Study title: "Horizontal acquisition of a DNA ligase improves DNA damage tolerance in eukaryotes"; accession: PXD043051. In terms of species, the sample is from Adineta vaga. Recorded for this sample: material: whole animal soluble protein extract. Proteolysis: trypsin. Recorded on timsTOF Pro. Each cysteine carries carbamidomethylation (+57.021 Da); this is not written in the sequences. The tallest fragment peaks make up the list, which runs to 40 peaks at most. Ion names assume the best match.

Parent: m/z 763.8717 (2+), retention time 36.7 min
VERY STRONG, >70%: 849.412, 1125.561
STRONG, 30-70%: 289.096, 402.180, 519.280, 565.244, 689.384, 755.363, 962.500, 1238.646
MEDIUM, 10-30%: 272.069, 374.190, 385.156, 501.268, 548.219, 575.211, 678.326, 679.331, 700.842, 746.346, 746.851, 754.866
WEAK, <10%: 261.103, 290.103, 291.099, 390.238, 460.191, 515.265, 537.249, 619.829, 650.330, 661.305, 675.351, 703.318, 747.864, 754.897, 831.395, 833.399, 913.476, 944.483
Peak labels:
mz,ion
390.238,y3
519.280,y4
689.384,y6
849.412,y7
962.500,y8
1125.561,y9
1238.646,y10
619.829,y10^2
289.096,b2
402.180,b3
565.244,b4
678.326,b5
501.268,y4-H2O
831.395,y7-H2O
944.483,y8-H2O
675.351,y11-NH3^2
272.069,b2-NH3
385.156,b3-NH3
548.219,b4-NH3
661.305,b5-NH3
261.103,a2
374.190,a3
537.249,a4
650.330,a5
754.866,prec-H2O^2
755.363,prec-NH3^2
Leading candidate: CQIYICGIEDKK
Posterior probability: 50%
Also possible: CQLYICGIEDKK, probability 50%
Neutral mass: 1525.729 Da